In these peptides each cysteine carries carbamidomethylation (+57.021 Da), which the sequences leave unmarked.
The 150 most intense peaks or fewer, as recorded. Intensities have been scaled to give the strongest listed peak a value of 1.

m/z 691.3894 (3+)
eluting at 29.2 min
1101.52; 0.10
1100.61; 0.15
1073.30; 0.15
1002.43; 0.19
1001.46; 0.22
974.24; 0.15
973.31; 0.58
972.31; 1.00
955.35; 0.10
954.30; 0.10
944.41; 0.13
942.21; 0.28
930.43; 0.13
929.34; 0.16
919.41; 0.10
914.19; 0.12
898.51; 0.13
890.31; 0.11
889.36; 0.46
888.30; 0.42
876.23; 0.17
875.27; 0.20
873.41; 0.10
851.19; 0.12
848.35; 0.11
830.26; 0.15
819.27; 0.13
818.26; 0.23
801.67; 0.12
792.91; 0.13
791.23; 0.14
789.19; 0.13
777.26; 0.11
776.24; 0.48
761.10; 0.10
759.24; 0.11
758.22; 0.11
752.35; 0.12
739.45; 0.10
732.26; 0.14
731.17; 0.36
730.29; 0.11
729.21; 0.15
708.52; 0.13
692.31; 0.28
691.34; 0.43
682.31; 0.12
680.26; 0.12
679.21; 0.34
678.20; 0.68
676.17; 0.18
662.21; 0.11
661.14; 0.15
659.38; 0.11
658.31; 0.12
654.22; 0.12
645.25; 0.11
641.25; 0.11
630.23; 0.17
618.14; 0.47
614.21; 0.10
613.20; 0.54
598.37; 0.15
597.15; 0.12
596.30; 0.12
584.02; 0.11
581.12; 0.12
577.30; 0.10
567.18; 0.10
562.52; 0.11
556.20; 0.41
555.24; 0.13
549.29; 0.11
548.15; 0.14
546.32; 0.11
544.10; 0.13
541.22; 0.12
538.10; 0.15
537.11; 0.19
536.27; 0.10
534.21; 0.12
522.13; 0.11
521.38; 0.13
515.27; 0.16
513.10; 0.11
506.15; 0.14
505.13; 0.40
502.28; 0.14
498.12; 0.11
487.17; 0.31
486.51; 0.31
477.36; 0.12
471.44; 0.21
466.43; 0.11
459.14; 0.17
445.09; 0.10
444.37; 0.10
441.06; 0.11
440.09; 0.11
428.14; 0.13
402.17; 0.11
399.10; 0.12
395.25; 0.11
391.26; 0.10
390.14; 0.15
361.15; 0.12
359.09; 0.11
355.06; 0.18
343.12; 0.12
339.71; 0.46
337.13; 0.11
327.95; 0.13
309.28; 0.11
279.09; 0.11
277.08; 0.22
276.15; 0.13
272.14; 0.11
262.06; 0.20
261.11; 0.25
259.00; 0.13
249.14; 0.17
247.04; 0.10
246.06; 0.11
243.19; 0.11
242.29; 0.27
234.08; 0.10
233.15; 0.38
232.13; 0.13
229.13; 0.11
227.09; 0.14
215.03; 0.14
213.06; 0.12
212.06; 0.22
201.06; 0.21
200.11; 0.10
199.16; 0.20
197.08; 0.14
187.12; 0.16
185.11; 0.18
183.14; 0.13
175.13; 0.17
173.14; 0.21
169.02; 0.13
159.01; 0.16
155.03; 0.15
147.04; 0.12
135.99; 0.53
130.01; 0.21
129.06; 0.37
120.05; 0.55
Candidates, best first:
1) LVKPYTWIVPGSLLGGESR (confident, 99%)
Modified residues: none; Molecular formula: C97H154N24O26; Monoisotopic mass: 2071.1466 Da; Matched intensity: 20%; Order not shown by the fragments: L1-W7, G15-R19
Assigned peaks: immonium Y = 135.99, immonium W = 159.01, y10 2+ = 487.17, y5 = 505.13, y5 iso1 = 506.15, y11 2+ = 536.27, y6 = 618.14, y7 = 731.17, y7 iso1 = 732.26, y8 = 818.26, y8 iso1 = 819.27, y9 = 875.27, b7 = 888.30, y10 = 972.31, y10 iso1 = 973.31, b8 = 1001.46

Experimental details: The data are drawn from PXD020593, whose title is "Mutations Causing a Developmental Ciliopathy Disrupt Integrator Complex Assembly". Organisms in this study: Drosophila melanogaster and Homo sapiens. The sample: strain: S2. The proteins were cleaved with trypsin. Recorded on Orbitrap Fusion. Fragment m/z values are accurate only to about 0.5.